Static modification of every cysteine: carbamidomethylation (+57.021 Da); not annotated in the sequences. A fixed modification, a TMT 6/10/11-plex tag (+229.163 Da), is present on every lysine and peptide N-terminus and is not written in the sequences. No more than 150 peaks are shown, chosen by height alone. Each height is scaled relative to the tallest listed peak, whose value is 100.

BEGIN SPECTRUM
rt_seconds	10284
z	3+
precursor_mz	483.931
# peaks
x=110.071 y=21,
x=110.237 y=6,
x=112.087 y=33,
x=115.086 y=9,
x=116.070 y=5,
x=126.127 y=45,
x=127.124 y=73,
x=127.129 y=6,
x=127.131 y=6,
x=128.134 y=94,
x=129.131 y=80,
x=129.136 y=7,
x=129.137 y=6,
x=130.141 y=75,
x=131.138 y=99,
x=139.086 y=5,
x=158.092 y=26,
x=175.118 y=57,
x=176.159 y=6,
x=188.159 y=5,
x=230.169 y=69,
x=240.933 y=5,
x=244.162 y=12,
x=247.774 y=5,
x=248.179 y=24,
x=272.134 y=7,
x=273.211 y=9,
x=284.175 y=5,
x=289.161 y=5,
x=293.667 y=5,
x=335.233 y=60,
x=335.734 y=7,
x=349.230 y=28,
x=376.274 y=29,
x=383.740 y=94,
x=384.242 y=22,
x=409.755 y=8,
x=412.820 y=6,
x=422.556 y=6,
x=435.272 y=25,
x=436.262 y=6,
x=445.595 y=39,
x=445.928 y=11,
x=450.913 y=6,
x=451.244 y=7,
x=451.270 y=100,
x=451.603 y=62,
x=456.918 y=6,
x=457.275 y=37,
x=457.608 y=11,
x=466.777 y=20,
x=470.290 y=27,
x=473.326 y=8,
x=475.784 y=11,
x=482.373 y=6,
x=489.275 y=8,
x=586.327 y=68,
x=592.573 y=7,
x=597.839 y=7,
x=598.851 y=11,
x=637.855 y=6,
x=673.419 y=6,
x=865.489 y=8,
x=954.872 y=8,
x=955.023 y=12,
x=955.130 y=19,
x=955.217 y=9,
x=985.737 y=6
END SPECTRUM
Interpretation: TRPLS(ph)PSLNR (confidence 0.99)
PTMs: phosphorylation on S5
Chemical formula: C56[13C]4H106N18[15N]O20P
Calculated mass: 1448.7704 Da
Share of listed intensity explained: 70%
Cleavages seen: 6 of 9
Residues whose order the peaks leave open: T1-R2, P3-L4, S7-L8
Explained peaks: 175.118 -> y1 +R, 289.161 -> y2 +N, 489.275 -> y4 +SL, 586.327 -> y5 +P, 293.667 -> y5 2+, 244.162 -> b2 2+ +TR, 349.230 -> b4 2+ +PL, 158.092 -> y1-NH3, 272.134 -> y2-NH3, 865.489 -> y8-H3PO4, 470.290 -> b2-NH3, 284.175 -> b3-NH3 2+, 383.740 -> b5-H3PO4 2+, 475.784 -> b7-H3PO4 2+, 451.270 -> p-H3PO4 3+, 112.087 -> R-NH3 immonium, 230.169 -> cleaved tag, 126.127 -> reporter, 127.124 -> reporter, 127.129 -> reporter, 127.131 -> reporter, 128.134 -> reporter, 129.131 -> reporter, 129.136 -> reporter, 129.137 -> reporter, 130.141 -> reporter, 131.138 -> reporter, 384.242 -> b5-H3PO4 2+ isotope, 451.603 -> p-H3PO4 3+ isotope

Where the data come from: Taxonomy: Chlamydomonas reinhardtii. The proteins had been digested by trypsin. The spectra were recorded with HCD fragmentation.